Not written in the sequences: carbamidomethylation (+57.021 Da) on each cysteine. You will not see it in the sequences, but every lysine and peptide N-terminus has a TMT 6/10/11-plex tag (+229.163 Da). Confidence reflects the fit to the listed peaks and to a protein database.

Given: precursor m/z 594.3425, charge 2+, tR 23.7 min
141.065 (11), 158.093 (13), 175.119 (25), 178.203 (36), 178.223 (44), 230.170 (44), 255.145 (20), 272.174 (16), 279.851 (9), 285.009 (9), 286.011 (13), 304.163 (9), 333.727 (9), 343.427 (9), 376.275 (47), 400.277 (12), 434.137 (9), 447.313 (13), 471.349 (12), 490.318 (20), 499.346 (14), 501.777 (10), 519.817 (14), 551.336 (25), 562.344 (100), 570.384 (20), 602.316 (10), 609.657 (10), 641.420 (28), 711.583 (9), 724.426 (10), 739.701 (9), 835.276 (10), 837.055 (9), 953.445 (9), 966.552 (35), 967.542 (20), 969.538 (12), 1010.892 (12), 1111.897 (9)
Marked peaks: y1-NH3 158.093, y1 175.119, cleaved tag 230.170, y2-NH3 255.145, y2 272.174, b2 400.277, a3 471.349, b3 499.346, p-CH4SO++ 562.344, b4 570.384, b5 641.420
Interpretation: GLVAAM[Oxidation]QPR
Confidence in the match: 99%
Theoretical neutral mass: 1186.6695 Da | Precursor error: +0.8 ppm | Explained intensity: 40% | Cleavages seen: 6 of 8 | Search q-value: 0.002 | From protein: 26S proteasome non-ATPase regulatory subunit 2 (Psmd2, Q8VDM4) | Residues: 820-828 | Protein's organism: Mus musculus | Peptide ends: one end was not made by the enzyme

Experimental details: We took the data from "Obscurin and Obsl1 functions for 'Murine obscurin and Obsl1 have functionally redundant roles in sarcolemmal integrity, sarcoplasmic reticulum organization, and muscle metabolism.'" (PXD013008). Species: Mus musculus. Experimental condition: run type: fraction series; material: soleus muscle. The digest was prepared with trypsin. MS/MS on LTQ Orbitrap Elite, fragmentation by HCD.